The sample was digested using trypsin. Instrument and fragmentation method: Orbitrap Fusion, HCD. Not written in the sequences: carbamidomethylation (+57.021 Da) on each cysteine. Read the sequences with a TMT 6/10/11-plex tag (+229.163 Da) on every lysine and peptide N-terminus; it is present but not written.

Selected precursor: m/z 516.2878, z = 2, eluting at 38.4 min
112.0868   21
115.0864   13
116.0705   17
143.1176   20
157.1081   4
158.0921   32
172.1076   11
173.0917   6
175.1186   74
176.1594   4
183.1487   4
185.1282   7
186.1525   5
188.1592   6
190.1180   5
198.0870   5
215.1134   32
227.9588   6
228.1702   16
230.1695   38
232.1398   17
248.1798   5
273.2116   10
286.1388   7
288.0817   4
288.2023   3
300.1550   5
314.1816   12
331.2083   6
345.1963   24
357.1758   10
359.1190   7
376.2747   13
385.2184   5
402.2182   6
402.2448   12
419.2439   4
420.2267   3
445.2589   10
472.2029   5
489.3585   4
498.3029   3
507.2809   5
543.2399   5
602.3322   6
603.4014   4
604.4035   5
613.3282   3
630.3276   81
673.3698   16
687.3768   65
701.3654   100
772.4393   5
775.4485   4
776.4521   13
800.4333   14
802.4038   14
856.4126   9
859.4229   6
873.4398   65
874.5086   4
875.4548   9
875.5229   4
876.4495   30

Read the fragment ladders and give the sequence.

The precursor m/z of 516.2878 at charge 2+ translates to a neutral mass of 1030.561 Da.

With water plus a proton (19.018) as the starting point, the y ladder from the C-terminus reads:
y1 175.1186: +156.1008 = R
y2 232.1398: +57.0212 = G
y3 331.2083: +99.0685 = V
y4 402.2448: +71.0365 = A
y ion 687.3768: +285.1320 = a gap that could be E + R, or V + W
From the final y ion to the full peptide (MH+): 344.19 = D with the terminal +229.16

b ladder (N-terminus first), start = proton (1.007):
b1 345.1963: +344.1890 = D with the terminal +229.16
b2 402.2182: +57.0219 = G
b4 630.3276: +228.1094 = a gap that could be D + L/I, or E + V, or M + P
b5 701.3654: +71.0378 = A
b6 800.4333: +99.0679 = V
Mass difference, last b ion to MH+ minus H2O: 213.12 = a gap that could be G + R, or N + V

Reading, N- to C-terminus: DG[228.1094 Da]AVGR (unresolved stretches are given as masses).

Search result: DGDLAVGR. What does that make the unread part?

- DL: calculated 228.111, observed 228.1094
Its calculated mass is 1030.561 Da, and the precursor gives 1030.561.

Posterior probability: 99%
Peak labels:
175.1186,y(1)
232.1398,y(2)
331.2083,y(3)
402.2448,y(4)
687.3768,y(7)
345.1963,b(1)
402.2182,b(2)
630.3276,b(4)
701.3654,b(5)
800.4333,b(6)
157.1081,y(1)-H2O
158.0921,y(1)-NH3
215.1134,y(2)-NH3
314.1816,y(3)-NH3
385.2184,y(4)-NH3
498.3029,y(5)-NH3
613.3282,y(6)-NH3
602.3322,a(4)
673.3698,a(5)
772.4393,a(6)
507.2809,p-H2O(2+)
185.1282,int LA
286.1388,int GDL
300.1550,int DLA
357.1758,int GDLA
112.0868,R-NH3 immonium
230.1695,whole tag